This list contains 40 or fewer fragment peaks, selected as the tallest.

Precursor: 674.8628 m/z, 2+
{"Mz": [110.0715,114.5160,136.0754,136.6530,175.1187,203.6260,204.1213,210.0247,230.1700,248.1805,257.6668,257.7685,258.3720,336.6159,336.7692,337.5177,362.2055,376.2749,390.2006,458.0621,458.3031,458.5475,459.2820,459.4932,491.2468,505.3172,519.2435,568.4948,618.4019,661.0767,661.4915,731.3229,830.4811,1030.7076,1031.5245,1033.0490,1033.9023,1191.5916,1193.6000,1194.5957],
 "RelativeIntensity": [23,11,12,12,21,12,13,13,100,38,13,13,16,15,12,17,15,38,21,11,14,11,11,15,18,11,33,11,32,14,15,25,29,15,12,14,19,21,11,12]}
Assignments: 376.2749 is y1 +K(tmt), 505.3172 is y2 +E, 618.4019 is y3 +L, 830.4811 is y5 +PD, 390.2006 is b1 +(tmt)-C(cam), 519.2435 is b2 +E, 731.3229 is b4 +PD, 362.2055 is a1, 491.2468 is a2, 230.1700 is tag ion
Candidates: {"(tmt)-C(cam)EPDLEK(tmt)": "99%"}
Mods: a TMT 6/10/11-plex tag on the N-terminus, carbamidomethylation on C1 and a TMT 6/10/11-plex tag on K7
Calculated mass: 1347.7110 Da
Error: +0.0 ppm
Bonds covered: 5 of 6
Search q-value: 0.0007
Protein match: TBC1 domain family member 1 (Tbc1d1, Q60949)
Protein's organism: Mus musculus
Precursor neutral mass: 1347.711 Da
Stretches of unproven order: P3-D4

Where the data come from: In terms of species, the sample is from Mus musculus. Recorded for this sample: material: primary lung fibroblasts; tmt channels: control, hypoosmotic, hyperosmotic, low temperature, high temperature (duplicates) mixed in one run. Protein digestion was performed with trypsin. Setup: Q Exactive, HCD.